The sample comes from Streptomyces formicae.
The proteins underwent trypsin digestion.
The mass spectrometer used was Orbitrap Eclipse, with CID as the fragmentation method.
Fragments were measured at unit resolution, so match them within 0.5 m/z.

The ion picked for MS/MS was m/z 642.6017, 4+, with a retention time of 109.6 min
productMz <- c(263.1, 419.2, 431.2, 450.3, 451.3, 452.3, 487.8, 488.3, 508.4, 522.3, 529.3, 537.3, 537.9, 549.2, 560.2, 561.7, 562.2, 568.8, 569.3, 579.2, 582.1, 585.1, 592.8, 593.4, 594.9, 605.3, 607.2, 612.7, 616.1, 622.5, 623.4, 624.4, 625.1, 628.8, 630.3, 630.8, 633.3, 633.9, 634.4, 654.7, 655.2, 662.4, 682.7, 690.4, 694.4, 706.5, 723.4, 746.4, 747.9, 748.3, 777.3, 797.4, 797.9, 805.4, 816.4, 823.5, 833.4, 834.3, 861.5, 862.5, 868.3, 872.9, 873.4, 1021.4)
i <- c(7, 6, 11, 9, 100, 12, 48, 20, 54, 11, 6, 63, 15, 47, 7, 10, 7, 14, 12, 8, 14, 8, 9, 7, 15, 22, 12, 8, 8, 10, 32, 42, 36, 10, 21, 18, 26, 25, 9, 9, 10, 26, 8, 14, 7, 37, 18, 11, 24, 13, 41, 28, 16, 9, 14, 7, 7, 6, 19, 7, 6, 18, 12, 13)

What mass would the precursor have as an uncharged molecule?
The calculation (m/z − 1.00728) × 4 returns 2566.378 Da.

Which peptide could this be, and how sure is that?
(+304.21)-GTGLIDIVDAWDAIEDGAK(+304.21)
Chance of being right: 0.99
Also possible: none close

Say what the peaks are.
451.3 y(1), 452.3 y(1) isotope, 522.3 y(2), 537.3 b(8)(2+), 579.2 y(3), 594.9 b(9)(2+), 630.3 b(10)(2+), 633.3 b(4), 655.2 y(9)(2+), 690.4 y(10)(2+), 694.4 y(4), 723.4 b(11)(2+), 746.4 b(5), 747.9 y(11)(2+), 797.4 y(12)(2+), 805.4 y(5)-H2O, 816.4 b(13)(2+), 823.5 y(5), 861.5 b(6), 862.5 b(6) isotope, 872.9 b(14)(2+)

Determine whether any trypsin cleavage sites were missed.
No.